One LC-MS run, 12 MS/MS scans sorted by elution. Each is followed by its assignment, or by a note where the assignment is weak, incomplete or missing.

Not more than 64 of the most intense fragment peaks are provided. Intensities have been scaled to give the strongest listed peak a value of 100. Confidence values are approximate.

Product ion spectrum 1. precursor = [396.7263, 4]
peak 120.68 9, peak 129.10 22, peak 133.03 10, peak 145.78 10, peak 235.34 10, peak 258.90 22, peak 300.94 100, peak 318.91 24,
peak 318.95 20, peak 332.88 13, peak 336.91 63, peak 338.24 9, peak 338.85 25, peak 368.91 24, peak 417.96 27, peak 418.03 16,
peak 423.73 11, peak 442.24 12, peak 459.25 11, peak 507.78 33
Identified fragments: y7^2 423.73 | y8^2 459.25 | y9^2 507.78 | y9^3 338.85 | b4 442.24
Top hit: RAVDKPASETTPRR
Probability correct: 0.90
Protein match: S1 domain-containing RNA-binding protein (RAK27_04210, A0AAW9JZX4)

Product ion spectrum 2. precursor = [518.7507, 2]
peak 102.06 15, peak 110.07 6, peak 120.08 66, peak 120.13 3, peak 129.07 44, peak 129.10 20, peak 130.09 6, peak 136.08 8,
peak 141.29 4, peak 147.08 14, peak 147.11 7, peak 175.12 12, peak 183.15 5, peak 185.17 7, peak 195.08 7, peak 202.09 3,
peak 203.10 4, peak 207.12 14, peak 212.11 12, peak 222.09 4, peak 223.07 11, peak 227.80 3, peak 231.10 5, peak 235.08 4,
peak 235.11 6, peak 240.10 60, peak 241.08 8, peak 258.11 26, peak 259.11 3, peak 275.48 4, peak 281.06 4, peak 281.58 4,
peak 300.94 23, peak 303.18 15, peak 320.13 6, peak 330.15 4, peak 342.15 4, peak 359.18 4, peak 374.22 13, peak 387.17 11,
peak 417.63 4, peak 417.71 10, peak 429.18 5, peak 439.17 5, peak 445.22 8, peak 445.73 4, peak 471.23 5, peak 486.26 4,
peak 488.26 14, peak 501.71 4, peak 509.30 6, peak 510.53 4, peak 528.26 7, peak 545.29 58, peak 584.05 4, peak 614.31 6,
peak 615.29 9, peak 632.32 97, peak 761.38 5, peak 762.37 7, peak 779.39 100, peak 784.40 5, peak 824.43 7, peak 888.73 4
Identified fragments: y1 175.12 | y3 303.18 | y4 374.22 | y5 488.26 | y6 545.29 | y7 632.32 | y8 779.39 | b2 258.11 | y5-NH3 471.23 | y6-NH3 528.26 | y7-H2O 614.31 | y7-NH3 615.29 | y8-H2O 761.38 | y8-NH3 762.37 | y9-H2O^2 445.22 | b2-H2O 240.10 | b2-NH3 241.08 | b3-H2O 387.17 | a1 102.06 | internal-AG 129.07 | internal-FS-CO 207.12 | internal-FS 235.11 | internal-SGN 259.11 | internal-SGNA 330.15 | imm(F) 120.08
Top hit: EQFSGNAGAR
Probability correct: 0.99
Protein match: Glycerol-3-phosphate acyltransferase (plsY, A0AAW9JUV5)

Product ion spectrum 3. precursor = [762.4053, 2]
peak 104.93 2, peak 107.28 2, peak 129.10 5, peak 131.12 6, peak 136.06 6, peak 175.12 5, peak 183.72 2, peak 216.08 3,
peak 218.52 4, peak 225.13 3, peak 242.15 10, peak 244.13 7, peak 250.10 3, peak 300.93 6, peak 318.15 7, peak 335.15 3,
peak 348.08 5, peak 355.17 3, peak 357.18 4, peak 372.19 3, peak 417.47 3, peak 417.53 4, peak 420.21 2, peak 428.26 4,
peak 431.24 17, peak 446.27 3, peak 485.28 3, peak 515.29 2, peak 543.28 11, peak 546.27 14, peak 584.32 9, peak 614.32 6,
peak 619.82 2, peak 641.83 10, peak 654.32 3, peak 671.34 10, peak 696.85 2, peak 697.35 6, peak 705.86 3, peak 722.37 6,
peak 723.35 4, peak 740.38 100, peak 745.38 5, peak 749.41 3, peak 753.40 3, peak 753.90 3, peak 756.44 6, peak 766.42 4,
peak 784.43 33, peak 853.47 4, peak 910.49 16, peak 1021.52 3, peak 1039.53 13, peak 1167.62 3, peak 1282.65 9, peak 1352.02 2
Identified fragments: nothing assigned
Top hit: no confident match

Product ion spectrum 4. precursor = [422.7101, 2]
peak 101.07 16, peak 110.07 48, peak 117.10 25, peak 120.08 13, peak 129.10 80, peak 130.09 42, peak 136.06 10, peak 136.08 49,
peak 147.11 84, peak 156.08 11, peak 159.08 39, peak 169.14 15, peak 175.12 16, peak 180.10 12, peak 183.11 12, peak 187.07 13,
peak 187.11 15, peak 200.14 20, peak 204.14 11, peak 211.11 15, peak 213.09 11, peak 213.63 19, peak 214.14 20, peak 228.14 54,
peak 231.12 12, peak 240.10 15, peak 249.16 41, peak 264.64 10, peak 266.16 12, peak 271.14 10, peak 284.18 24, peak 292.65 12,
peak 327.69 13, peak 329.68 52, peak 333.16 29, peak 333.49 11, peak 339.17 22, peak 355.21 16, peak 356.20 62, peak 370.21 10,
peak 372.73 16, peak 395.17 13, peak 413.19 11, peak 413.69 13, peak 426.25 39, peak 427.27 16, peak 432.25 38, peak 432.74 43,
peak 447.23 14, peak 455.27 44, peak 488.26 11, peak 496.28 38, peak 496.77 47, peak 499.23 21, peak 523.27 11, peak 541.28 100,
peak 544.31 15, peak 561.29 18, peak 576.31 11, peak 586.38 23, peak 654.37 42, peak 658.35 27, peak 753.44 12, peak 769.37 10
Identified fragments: y1 147.11 | y2 204.14 | y5 561.29 | y6 658.35 | y6^2 329.68 | b2 187.07 | y1-H2O 129.10 | y1-NH3 130.09 | y2-NH3 187.11 | a2 159.08
Top hit: DAPDIEGK
Probability correct: 0.50

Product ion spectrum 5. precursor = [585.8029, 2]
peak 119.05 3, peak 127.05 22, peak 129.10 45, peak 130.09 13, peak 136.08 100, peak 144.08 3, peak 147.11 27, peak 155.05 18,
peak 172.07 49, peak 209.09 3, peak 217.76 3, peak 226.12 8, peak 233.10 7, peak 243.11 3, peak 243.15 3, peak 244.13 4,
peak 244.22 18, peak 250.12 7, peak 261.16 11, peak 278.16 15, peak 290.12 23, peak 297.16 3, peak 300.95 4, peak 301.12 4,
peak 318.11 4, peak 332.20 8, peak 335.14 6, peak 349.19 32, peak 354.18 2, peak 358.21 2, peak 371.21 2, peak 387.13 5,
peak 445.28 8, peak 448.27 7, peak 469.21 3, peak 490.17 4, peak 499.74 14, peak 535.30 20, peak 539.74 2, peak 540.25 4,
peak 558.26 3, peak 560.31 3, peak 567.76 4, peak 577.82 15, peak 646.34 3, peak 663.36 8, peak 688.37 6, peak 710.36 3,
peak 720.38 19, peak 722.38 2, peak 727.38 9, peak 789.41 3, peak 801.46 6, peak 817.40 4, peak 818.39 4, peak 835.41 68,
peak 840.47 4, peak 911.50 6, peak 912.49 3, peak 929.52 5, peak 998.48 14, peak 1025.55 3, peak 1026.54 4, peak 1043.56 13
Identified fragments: y1 147.11 | y2 261.16 | y3 332.20 | y4 445.28 | b2 244.13 | y1-H2O 129.10 | y1-NH3 130.09 | y2-H2O 243.15 | b2-H2O 226.12 | imm(Y) 136.08
Top hit: KDYGDFIANK
Probability correct: 0.80

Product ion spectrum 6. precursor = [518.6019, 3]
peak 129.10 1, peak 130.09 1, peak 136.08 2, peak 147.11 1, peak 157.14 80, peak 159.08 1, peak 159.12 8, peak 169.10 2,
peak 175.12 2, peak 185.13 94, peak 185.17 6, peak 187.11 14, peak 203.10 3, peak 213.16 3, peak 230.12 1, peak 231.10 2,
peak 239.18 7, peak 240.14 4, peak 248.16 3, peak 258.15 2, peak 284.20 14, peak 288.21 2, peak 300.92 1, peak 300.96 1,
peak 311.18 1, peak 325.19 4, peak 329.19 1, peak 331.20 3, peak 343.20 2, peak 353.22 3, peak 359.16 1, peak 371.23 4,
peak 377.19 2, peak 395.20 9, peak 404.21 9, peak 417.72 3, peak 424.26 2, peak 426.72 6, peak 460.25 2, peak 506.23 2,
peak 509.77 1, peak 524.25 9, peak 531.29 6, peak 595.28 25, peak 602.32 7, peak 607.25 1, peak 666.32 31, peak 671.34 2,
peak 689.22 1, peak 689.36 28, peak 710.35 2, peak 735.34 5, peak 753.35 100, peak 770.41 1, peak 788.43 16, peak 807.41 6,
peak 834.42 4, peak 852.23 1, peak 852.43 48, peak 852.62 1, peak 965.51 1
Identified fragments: nothing assigned
Top hit: unidentified

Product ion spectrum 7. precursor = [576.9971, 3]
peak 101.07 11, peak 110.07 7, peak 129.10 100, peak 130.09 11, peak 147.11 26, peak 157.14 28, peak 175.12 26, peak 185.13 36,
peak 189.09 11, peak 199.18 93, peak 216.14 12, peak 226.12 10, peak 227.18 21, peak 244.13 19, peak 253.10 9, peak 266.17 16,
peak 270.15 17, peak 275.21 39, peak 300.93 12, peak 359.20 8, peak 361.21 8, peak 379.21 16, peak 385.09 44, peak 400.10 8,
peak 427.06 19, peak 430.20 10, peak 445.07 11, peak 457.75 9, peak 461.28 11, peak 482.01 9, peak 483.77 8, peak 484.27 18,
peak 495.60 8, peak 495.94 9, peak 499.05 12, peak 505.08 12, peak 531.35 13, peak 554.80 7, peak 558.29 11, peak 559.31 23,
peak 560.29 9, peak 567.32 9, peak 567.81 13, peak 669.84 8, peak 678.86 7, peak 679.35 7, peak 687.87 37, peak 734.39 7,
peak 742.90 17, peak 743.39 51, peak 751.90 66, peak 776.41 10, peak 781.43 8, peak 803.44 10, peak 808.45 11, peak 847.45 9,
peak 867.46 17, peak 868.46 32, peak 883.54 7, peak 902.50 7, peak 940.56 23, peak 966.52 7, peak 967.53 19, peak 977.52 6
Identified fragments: y1 147.11 | y2 275.21 | y11^2 687.87 | y12^2 751.90 | y13^2 808.45 | b2 227.18 | y1-H2O 129.10 | y1-NH3 130.09 | y12-H2O^2 742.90 | y12-NH3^2 743.39 | a2 199.18 | imm(Q) 101.07
Top hit: LIQSEEENRLEIKK
Probability correct: 0.85
Protein match: Septation ring formation regulator EzrA (ezrA, A0AAW9JUH8)

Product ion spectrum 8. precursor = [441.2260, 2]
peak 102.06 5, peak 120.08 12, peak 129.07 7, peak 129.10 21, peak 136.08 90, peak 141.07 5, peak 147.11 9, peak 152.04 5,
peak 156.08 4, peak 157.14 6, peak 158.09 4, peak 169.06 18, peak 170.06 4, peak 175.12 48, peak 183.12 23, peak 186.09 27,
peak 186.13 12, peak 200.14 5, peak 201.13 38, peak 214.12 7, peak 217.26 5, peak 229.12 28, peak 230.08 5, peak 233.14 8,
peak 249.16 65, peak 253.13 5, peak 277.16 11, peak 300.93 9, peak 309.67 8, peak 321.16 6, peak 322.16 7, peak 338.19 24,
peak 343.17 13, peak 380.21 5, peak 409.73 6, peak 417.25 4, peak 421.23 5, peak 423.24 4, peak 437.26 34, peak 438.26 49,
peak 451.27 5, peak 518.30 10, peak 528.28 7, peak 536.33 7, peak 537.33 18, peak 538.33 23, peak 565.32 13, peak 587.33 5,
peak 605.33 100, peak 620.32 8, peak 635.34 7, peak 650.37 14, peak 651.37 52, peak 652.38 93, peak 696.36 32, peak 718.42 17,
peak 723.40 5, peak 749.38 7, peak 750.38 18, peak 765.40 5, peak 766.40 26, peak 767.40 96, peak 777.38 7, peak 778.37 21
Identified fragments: y1 175.12 | y2 338.19 | y3 451.27 | y4 565.32 | y5 696.36 | b2 186.09 | y2-NH3 321.16 | b2-NH3 169.06 | a2 158.09 | imm(Y) 136.08
Top hit: GQMNLYR
Probability correct: 0.90
Protein match: ATP-dependent helicase/nuclease subunit A (addA, A0AAW9JRN0)
Likely also present: LDNVVYR (2+, m/z 439.75): b2 229.12 | b3 343.17 | y3 437.26 | y4 536.33 | y5 650.37 | y6 765.40

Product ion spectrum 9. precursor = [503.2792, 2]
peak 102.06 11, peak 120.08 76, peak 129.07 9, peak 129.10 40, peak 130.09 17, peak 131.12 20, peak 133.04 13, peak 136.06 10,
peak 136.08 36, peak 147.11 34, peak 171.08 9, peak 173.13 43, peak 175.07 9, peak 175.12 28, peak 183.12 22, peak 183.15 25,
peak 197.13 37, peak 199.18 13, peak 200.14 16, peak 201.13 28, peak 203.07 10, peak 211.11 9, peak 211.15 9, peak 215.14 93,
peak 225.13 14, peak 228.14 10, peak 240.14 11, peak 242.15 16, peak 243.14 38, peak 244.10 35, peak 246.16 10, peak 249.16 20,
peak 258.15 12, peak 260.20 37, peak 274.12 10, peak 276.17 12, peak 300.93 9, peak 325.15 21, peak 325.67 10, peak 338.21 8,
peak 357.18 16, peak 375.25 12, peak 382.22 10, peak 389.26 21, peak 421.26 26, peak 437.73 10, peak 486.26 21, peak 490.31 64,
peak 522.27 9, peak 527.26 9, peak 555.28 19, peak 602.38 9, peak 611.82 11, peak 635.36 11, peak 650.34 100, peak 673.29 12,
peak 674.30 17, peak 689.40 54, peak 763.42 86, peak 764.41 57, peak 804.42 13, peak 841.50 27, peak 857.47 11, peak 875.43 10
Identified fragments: y1 175.12 | y2 276.17 | y3 389.26 | y4 490.31 | y5 650.34 | y5^2 325.67 | y6 763.42 | y6^2 382.22 | b2 243.14 | b2-H2O 225.13 | b3-H2O 338.21 | a1 102.06 | a2 215.14 | imm(C(cam)) 133.04
Top hit: EILC(cam)TLTR
Probability correct: 0.95
Protein match: Polyprenyl synthetase family protein (RAK27_00710, A0AAW9JWU0)

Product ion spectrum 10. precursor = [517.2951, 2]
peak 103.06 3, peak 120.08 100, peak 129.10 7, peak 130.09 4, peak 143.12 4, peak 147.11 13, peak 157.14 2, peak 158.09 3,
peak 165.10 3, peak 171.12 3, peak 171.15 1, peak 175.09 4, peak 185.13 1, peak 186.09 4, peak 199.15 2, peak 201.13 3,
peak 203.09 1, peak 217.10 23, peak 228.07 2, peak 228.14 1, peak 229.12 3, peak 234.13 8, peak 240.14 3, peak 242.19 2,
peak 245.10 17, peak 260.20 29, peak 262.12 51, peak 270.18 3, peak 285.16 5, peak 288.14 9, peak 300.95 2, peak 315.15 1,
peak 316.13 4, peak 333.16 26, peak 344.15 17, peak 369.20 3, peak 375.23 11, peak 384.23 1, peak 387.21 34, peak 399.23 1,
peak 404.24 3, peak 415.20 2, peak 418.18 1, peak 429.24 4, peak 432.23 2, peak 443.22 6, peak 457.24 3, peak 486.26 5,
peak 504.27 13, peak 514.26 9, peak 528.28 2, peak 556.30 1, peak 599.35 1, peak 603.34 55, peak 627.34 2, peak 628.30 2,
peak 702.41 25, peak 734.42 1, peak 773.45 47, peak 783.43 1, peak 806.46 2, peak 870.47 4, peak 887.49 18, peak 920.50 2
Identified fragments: y1 147.11 | y2 260.20 | y3 375.23 | y7 920.50 | y1-H2O 129.10 | y1-NH3 130.09 | y2-H2O 242.19
Top hit: LRELM(ox)DIK
Probability correct: 0.80
Likely also present: FNAVVEDIK (2+, m/z 517.79): b2 262.12 | b3 333.16 | b4 432.23 | y4 504.27 | y5 603.34 | y6 702.41 | y7 773.45 | y8 887.49

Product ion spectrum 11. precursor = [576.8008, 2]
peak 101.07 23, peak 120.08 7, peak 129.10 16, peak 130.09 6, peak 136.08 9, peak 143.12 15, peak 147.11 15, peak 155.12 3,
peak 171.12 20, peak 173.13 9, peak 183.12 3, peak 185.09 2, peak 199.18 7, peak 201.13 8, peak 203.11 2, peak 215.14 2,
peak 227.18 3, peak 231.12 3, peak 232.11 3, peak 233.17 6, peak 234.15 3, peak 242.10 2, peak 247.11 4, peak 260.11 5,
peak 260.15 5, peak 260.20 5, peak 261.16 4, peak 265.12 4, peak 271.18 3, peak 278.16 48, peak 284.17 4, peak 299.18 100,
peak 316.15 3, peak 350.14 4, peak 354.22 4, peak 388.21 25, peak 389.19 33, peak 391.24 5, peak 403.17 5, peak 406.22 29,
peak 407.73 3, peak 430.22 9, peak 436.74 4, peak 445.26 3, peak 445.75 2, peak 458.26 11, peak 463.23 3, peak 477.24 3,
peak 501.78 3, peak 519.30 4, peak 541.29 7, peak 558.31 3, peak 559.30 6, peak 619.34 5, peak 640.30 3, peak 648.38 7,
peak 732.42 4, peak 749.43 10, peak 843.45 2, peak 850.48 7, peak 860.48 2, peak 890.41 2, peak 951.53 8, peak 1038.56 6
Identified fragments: y1 147.11 | y2 260.20 | y5 619.34 | y6 732.42 | y7 860.48 | y1-H2O 129.10 | y1-NH3 130.09 | y7-NH3 843.45 | b3-H2O 403.17 | a2 265.12 | imm(Q) 101.07 | imm(Y) 136.08
Top hit: EYQLTEELK
Probability correct: 0.90
Protein match: Phosphoribosyltransferase family protein (RAK27_13170, A0AAW9JVH8)
Likely also present: LSTTTGSIMLK (2+, m/z 576.33): b2 201.13 | y3 391.24 | y6 648.38 | y7 749.43 | y8 850.48 | y9 951.53 | y10 1038.56

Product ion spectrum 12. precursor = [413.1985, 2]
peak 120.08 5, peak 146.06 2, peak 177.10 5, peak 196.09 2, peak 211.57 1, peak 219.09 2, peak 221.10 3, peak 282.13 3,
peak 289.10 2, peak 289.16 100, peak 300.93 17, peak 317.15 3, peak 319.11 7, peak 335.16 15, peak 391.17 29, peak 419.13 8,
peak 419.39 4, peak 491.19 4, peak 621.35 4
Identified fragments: nothing assigned
Top hit: unassigned

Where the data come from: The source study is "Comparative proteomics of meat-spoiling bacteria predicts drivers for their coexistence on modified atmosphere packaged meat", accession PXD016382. Sample details: material: bacterial cells; medium: meat simulation medium; time: exponential growth phase. Protease used: trypsin. Run on Q Exactive HF-X, fragmented with HCD.